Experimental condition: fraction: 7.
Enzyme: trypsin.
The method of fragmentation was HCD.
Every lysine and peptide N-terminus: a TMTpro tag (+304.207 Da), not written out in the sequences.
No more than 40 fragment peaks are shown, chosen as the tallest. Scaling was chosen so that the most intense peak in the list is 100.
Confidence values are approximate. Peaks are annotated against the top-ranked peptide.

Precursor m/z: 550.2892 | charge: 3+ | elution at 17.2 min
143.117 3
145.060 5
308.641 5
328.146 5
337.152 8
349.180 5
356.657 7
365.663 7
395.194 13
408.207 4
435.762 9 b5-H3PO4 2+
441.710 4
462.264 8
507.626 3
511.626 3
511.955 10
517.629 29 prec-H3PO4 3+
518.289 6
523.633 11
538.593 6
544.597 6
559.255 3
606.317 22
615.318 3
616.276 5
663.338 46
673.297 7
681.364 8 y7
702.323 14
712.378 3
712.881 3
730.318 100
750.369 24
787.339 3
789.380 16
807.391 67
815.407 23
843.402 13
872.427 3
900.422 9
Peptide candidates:
#1 RRPS(+79.97)SPAPGPSR - very low
Precursor neutral mass: 1647.846 Da